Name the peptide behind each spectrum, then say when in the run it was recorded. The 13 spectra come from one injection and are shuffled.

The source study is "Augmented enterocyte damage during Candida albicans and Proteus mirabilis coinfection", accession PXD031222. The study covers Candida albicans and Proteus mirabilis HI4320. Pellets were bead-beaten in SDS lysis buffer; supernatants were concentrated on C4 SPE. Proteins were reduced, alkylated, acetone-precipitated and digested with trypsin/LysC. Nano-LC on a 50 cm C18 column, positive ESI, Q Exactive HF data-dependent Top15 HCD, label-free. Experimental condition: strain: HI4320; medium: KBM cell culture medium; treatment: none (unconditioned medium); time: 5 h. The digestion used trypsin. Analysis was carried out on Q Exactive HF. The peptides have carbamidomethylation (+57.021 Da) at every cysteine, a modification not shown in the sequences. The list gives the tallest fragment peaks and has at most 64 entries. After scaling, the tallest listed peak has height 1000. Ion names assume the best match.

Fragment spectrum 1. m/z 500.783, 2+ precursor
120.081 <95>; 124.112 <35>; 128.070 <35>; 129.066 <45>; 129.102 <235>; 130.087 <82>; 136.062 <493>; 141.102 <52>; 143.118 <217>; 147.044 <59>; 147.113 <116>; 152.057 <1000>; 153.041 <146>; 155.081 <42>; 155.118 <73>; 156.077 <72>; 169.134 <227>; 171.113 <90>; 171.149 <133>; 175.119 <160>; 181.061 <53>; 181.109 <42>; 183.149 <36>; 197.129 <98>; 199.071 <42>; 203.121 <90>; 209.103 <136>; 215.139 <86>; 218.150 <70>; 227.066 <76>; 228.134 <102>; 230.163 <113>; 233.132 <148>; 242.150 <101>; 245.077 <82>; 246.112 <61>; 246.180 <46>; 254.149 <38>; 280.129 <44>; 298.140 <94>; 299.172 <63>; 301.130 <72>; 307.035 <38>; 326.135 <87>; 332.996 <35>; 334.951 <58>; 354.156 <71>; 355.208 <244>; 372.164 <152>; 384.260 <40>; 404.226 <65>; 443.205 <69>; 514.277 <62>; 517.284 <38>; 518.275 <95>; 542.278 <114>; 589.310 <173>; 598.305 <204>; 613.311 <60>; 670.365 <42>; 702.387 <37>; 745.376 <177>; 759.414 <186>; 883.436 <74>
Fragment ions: 147.113 (y(1)), 218.150 (y(2)), 355.208 (y(3)), 518.275 (y(4)), 589.310 (y(5)), 702.387 (y(6)), 759.414 (y(7)), 129.066 (b(2)), 242.150 (b(3)), 299.172 (b(4)), 129.102 (y(1)-H2O), 130.087 (y(1)-NH3)
Possible peptides:
#1 AGLGIAYHAK (prob. 99%)
RT (min): 29.5

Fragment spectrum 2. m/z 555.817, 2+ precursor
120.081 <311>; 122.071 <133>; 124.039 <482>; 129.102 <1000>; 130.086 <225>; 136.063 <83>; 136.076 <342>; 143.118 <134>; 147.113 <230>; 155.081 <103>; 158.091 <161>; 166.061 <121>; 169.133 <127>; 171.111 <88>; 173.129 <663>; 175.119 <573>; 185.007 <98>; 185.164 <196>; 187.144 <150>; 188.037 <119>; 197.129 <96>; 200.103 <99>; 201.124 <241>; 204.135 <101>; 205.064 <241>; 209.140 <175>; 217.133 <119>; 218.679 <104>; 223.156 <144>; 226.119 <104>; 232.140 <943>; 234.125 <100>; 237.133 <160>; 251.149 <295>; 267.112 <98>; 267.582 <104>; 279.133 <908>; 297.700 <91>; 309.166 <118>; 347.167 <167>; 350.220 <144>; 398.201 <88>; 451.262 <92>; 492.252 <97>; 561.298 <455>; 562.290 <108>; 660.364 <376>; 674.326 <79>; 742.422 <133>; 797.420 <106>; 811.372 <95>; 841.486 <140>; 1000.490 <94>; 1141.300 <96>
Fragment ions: 175.119 (y(1)), 232.140 (y(2)), 347.167 (y(3)), 561.298 (y(5)), 660.364 (y(6)), 797.420 (y(7)), 201.124 (b(2)), 451.262 (b(4)), 158.091 (y(1)-NH3), 173.129 (a(2)), 350.220 (int. VLH)
Possible peptides:
#1 TVLHVLTN[+0.9840]GR (prob. 99%)
RT (min): 37.1

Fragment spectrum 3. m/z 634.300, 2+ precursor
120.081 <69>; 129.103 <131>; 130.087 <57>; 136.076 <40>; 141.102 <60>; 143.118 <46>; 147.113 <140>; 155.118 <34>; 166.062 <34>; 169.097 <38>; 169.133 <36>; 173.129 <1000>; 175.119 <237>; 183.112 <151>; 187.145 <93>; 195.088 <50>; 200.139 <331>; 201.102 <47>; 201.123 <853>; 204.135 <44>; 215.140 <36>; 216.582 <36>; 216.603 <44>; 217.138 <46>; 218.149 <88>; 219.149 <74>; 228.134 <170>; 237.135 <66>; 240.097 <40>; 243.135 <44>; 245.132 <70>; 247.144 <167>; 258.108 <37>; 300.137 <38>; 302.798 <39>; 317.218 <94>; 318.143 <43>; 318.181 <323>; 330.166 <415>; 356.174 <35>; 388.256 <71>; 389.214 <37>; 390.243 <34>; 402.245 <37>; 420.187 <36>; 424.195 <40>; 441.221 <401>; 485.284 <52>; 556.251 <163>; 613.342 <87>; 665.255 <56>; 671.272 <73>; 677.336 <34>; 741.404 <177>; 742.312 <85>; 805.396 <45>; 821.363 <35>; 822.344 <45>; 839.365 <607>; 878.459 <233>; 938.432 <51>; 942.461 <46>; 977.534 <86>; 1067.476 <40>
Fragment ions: 175.119 (y(1)), 441.221 (y(3)), 556.251 (y(4)), 671.272 (y(5)), 742.312 (y(6)), 839.365 (y(7)), 420.187 (y(7)++), 938.432 (y(8)), 1067.476 (y(9)), 201.123 (b(2)), 330.166 (b(3)), 424.195 (y(3)-NH3), 822.344 (y(7)-NH3), 183.112 (b(2)-H2O), 173.129 (a(2)), 141.102 (int. PA-CO), 169.097 (int. PA), 215.140 (int. LE-CO), 243.135 (int. LE), 665.255 (int. PADDHE)
Possible peptides:
#1 SLEVPADDHER (prob. 99%)
RT (min): 24.6

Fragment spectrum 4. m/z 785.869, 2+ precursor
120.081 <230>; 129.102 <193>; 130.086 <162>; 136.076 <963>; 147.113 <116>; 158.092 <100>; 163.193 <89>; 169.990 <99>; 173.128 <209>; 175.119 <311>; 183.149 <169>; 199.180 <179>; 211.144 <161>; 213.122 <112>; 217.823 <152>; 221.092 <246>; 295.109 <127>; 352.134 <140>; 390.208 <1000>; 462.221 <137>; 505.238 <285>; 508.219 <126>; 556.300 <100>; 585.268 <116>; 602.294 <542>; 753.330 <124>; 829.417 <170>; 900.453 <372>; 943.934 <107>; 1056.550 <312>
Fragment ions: 175.119 (y(1)), 390.208 (y(4)), 505.238 (y(5)), 602.294 (y(6)), 829.417 (y(8)), 900.453 (y(9)), 1056.550 (y(11)), 221.092 (b(2)), 352.134 (b(3)), 158.092 (y(1)-NH3), 585.268 (y(6)-NH3), 183.149 (int. LP-CO), 211.144 (int. LP), 295.109 (int. MY), 136.076 (Y immonium)
Possible peptides:
#1 YGMYGVANLPN[+0.9840]GTGR (prob. 98%)
RT (min): 82.7

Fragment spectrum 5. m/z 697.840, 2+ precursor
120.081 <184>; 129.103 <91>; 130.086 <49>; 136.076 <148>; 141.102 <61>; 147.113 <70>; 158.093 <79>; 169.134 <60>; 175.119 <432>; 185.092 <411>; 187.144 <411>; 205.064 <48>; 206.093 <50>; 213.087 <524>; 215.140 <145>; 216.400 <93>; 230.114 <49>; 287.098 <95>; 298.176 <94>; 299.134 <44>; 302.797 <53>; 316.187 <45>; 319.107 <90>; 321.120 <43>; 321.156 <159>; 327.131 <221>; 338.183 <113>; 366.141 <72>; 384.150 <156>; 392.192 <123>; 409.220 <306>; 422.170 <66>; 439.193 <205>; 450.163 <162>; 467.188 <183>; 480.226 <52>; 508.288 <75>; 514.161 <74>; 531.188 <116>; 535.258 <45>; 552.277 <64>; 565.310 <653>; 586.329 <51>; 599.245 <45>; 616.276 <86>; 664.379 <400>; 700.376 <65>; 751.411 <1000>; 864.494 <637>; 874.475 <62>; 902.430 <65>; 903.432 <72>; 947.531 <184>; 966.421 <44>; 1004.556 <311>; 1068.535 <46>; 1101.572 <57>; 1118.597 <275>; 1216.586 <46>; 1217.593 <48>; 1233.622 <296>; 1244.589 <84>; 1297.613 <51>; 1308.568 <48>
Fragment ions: 175.119 (y(1)), 338.183 (y(2)), 409.220 (y(3)), 508.288 (y(4)), 565.310 (y(5)), 664.379 (y(6)), 751.411 (y(7)), 864.494 (y(8)), 1297.613 (y(12)), 213.087 (b(2)), 327.131 (b(3)), 384.150 (b(4)), 531.188 (b(5)), 158.093 (y(1)-NH3), 321.156 (y(2)-NH3), 392.192 (y(3)-NH3), 947.531 (y(9)-CH4SO), 1004.556 (y(10)-CH4SO), 1118.597 (y(11)-CH4SO), 1233.622 (y(12)-CH4SO), 366.141 (b(4)-H2O), 467.188 (b(5)-CH4SO), 514.161 (b(5)-NH3), 185.092 (a(2)), 299.134 (a(3)), 205.064 (int. GM[+15.9949]), 287.098 (int. DNG), 319.107 (int. NGM[+15.9949]), 136.076 (Y immonium)
Possible peptides:
#1 PDNGM[+15.9949]LSVGVAYR (prob. 99%)
RT (min): 56.7

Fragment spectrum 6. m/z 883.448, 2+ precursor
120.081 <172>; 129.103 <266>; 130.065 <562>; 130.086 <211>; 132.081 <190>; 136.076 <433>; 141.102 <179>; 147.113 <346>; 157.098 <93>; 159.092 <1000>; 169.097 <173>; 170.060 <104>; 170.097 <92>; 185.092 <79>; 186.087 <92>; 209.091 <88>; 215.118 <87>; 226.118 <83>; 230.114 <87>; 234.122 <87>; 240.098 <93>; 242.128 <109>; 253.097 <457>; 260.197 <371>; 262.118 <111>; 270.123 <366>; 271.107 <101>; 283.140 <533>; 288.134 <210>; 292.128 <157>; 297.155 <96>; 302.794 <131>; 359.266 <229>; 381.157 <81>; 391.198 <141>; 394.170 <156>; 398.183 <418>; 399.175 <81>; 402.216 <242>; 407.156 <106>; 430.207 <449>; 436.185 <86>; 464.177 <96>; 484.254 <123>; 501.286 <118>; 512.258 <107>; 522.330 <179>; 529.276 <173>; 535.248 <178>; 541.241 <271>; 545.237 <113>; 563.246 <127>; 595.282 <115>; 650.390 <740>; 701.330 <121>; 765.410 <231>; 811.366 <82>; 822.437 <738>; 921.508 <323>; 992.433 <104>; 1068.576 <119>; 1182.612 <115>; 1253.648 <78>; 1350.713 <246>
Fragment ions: 147.113 (y(1)), 260.197 (y(2)), 359.266 (y(3)), 522.330 (y(4)), 650.390 (y(6)), 765.410 (y(7)), 822.437 (y(8)), 921.508 (y(9)), 1068.576 (y(10)), 1182.612 (y(11)), 1253.648 (y(12)), 1350.713 (y(13)), 288.134 (b(2)), 129.103 (y(1)-H2O), 130.086 (y(1)-NH3), 270.123 (b(2)-H2O), 398.183 (b(3)-H2O), 141.102 (int. PA-CO), 157.098 (int. VG), 169.097 (int. PA), 186.087 (int. AN), 226.118 (int. QP), 230.114 (int. TQ), 234.122 (int. NF-CO), 262.118 (int. NF), 283.140 (int. PAN), 292.128 (int. GAY), 297.155 (int. QPA), 391.198 (int. GAYV), 407.156 (int. N[+0.9840]GAY), 430.207 (int. PANF), 529.276 (int. PANFV), 120.081 (F immonium), 136.076 (Y immonium), 159.092 (W immonium)
Possible peptides:
#1 WTQPANFVGN[+0.9840]GAYVLK (prob. 99%)
RT (min): 132.3

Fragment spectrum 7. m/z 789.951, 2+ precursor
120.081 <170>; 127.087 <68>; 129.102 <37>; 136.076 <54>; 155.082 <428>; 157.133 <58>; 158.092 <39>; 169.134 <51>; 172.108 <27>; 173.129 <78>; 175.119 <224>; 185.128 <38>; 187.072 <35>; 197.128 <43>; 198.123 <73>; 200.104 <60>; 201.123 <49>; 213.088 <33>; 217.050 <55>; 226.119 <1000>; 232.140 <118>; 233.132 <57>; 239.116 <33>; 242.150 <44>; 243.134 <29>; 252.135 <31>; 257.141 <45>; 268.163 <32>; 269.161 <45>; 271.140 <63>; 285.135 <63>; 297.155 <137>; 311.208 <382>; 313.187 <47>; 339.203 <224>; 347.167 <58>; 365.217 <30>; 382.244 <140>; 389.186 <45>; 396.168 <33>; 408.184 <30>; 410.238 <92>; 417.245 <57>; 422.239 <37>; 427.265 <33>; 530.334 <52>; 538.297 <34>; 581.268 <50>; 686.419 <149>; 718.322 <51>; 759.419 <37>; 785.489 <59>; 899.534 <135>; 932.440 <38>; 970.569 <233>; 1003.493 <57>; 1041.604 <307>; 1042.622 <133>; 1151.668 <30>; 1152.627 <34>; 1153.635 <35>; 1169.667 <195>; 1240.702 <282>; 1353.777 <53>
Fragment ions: 175.119 (y(1)), 417.245 (y(3)), 530.334 (y(4)), 686.419 (y(6)), 785.489 (y(7)), 899.534 (y(8)), 970.569 (y(9)), 1041.604 (y(10)), 1169.667 (y(11)), 1240.702 (y(12)), 1353.777 (y(13)), 155.082 (b(2)), 226.119 (b(3)), 339.203 (b(4)), 410.238 (b(5)), 538.297 (b(6)), 158.092 (y(1)-NH3), 1152.627 (y(11)-NH3), 127.087 (a(2)), 198.123 (a(3)), 311.208 (a(4)), 382.244 (a(5)), 157.133 (int. AI-CO), 172.108 (int. AQ-CO), 185.128 (int. AI), 200.104 (int. AQ), 242.150 (int. GAI), 243.134 (int. IE), 271.140 (int. AQA), 313.187 (int. IAQ), 1153.635 (y(11)-NH3 isotope)
Possible peptides:
#1 PGAIAQAANVGVIIER (prob. 99%)
RT (min): 93.5

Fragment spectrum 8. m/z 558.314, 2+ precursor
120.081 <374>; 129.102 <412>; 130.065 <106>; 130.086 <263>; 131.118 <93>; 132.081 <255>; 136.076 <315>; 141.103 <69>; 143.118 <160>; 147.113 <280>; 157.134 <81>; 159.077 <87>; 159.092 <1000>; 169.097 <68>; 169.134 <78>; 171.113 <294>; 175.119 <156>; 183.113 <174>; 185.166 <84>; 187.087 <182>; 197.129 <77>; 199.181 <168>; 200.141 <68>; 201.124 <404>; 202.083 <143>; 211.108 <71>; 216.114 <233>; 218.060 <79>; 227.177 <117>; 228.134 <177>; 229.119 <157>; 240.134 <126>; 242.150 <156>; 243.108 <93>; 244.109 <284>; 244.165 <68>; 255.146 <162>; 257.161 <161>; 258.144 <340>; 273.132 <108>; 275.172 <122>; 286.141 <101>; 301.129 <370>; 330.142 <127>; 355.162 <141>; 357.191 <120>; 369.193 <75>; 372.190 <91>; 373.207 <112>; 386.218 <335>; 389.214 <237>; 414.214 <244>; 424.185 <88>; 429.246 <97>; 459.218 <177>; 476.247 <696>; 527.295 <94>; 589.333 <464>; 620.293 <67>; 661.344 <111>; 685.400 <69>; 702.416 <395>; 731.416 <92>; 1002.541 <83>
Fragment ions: 147.113 (y(1)), 275.172 (y(2)), 389.214 (y(3)), 476.247 (y(4)), 589.333 (y(5)), 702.416 (y(6)), 1002.541 (y(9)), 171.113 (b(2)), 228.134 (b(3)), 414.214 (b(4)), 527.295 (b(5)), 129.102 (y(1)-H2O), 130.086 (y(1)-NH3), 257.161 (y(2)-H2O), 258.144 (y(2)-NH3), 372.190 (y(3)-NH3), 459.218 (y(4)-NH3), 143.118 (a(2)), 200.141 (a(3)), 386.218 (a(4)), 183.113 (int. IS-H2O), 199.181 (int. LI-CO), 201.124 (int. IS), 202.083 (int. SN), 216.114 (int. GW-CO), 227.177 (int. LI), 243.108 (int. NQ), 244.109 (int. GW), 301.129 (int. GGW), 330.142 (int. SNQ), 357.191 (int. GWL), 159.092 (W immonium)
Possible peptides:
#1 LGGWLISNQK (prob. 99%)
RT (min): 66.8

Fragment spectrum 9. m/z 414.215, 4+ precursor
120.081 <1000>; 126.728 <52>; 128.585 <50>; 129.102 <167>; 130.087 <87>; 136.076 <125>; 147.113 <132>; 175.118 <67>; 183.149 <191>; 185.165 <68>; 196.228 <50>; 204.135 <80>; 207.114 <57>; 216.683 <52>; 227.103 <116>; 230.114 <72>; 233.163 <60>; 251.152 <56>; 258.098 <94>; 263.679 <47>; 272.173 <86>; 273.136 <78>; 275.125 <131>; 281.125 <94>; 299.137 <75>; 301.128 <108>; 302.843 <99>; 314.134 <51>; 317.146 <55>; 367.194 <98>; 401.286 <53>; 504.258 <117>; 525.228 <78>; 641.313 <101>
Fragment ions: 147.113 (y(1)), 204.135 (y(2)), 367.194 (y(3)), 504.258 (y(4)), 641.313 (y(5)), 230.114 (b(2)), 317.146 (b(3)), 129.102 (y(1)-H2O), 130.087 (y(1)-NH3), 299.137 (b(3)-H2O), 525.228 (b(5)-H2O), 227.103 (int. PE), 251.152 (int. LH), 273.136 (int. HY-CO), 275.125 (int. HH), 301.128 (int. HY), 314.134 (int. SPE), 120.081 (F immonium), 136.076 (Y immonium)
Possible peptides:
#1 QTSPEIFPLHHYGK (prob. 99%)
RT (min): 50.6

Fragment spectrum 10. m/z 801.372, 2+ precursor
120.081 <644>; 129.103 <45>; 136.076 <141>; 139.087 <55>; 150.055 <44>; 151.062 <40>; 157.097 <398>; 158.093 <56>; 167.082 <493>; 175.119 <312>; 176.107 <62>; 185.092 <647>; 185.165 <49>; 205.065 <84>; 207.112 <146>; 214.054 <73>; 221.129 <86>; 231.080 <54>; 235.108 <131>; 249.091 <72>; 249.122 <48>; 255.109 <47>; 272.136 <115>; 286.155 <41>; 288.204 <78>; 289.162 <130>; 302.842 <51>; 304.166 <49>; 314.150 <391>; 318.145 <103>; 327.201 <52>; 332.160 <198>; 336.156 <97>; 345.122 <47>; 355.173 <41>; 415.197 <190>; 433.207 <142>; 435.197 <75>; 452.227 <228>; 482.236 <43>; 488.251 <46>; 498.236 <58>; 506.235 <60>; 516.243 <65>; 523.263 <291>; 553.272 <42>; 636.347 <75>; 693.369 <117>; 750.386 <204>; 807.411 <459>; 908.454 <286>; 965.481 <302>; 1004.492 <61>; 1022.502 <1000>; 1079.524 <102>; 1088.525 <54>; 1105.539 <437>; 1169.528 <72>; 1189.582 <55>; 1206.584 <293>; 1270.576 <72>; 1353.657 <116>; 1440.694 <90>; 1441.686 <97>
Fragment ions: 175.119 (y(1)), 289.162 (y(2)), 452.227 (y(3)), 523.263 (y(4)), 636.347 (y(5)), 693.369 (y(6)), 750.386 (y(7)), 807.411 (y(8)), 908.454 (y(9)), 965.481 (y(10)), 1022.502 (y(11)), 1169.528 (y(12)), 1270.576 (y(13)), 185.092 (b(2)), 332.160 (b(3)), 433.207 (b(4)), 158.093 (y(1)-NH3), 272.136 (y(2)-NH3), 435.197 (y(3)-NH3), 506.235 (y(4)-NH3), 1004.492 (y(11)-H2O), 1105.539 (y(12)-CH4SO), 1206.584 (y(13)-CH4SO), 1353.657 (y(14)-CH4SO), 1440.694 (y(15)-CH4SO), 167.082 (b(2)-H2O), 314.150 (b(3)-H2O), 415.197 (b(4)-H2O), 516.243 (b(5)-CH4SO), 157.097 (a(2)), 304.166 (a(3)), 205.065 (int. M[+15.9949]G), 207.112 (int. SF-CO), 221.129 (int. FT-CO), 231.080 (int. TM[+15.9949]-H2O), 235.108 (int. SF), 249.091 (int. TM[+15.9949]), 249.122 (int. FT), 318.145 (int. SFT-H2O), 336.156 (int. SFT), 120.081 (F immonium), 136.076 (Y immonium), 1441.686 (y(15)-CH4SO isotope)
Possible peptides:
#1 PSFTM[+15.9949]GGTGGGIAYNR (prob. 99%)
RT (min): 49.1

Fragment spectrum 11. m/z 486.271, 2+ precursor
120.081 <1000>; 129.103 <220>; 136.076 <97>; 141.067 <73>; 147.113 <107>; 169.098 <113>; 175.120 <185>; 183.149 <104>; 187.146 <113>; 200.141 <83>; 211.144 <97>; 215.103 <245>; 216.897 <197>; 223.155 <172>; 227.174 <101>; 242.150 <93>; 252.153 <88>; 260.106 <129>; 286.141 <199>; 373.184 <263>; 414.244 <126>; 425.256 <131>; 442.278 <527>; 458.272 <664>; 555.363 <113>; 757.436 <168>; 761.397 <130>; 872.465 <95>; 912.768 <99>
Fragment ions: 175.120 (y(1)), 442.278 (y(4)), 555.363 (y(5)), 757.436 (y(7)), 872.465 (y(8)), 215.103 (b(2)), 286.141 (b(3)), 425.256 (y(4)-NH3)
Possible peptides:
#1 VDAMIPIGR (prob. 99%)
RT (min): 61.5

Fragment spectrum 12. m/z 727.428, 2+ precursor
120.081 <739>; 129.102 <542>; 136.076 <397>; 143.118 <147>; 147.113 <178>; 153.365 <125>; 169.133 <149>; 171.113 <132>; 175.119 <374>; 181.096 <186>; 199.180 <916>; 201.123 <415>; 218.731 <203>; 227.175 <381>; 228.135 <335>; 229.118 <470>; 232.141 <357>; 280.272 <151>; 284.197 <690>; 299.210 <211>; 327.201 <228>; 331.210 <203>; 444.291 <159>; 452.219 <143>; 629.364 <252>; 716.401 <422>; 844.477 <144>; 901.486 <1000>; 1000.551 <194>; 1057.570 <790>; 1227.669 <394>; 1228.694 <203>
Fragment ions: 175.119 (y(1)), 232.141 (y(2)), 331.210 (y(3)), 444.291 (y(4)), 629.364 (y(6)), 716.401 (y(7)), 844.477 (y(8)), 901.486 (y(9)), 1000.551 (y(10)), 1057.570 (y(11)), 1227.669 (y(13)), 227.175 (b(2)), 284.197 (b(3)), 199.180 (a(2)), 143.118 (int. IG-CO), 171.113 (int. IG), 228.135 (int. GLG), 327.201 (int. GLGV)
Possible peptides:
#1 LIGLGVGQSGQLVGR (prob. 99%)
RT (min): 88.4

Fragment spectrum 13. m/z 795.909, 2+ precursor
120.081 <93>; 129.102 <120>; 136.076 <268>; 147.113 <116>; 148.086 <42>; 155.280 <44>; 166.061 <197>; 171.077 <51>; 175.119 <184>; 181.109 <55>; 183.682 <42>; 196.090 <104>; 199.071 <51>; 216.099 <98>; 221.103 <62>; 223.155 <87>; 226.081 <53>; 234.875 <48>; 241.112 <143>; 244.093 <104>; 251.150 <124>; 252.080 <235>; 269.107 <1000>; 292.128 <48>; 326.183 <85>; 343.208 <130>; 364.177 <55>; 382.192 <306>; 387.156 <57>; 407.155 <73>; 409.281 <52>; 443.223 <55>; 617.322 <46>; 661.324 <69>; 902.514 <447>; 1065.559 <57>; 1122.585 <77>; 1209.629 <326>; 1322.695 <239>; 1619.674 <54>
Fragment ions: 175.119 (y(1)), 343.208 (y(3)), 902.514 (y(8)), 1065.559 (y(9)), 1122.585 (y(10)), 1209.629 (y(11)), 1322.695 (y(12)), 269.107 (b(2)), 382.192 (b(3)), 443.223 (b(8)++), 326.183 (y(3)-NH3), 364.177 (b(3)-H2O), 241.112 (a(2)), 223.155 (int. HL-CO), 251.150 (int. HL), 136.076 (Y immonium)
Possible peptides:
#1 MHLSGYPVYTVPAR (prob. 99%)
RT (min): 67.7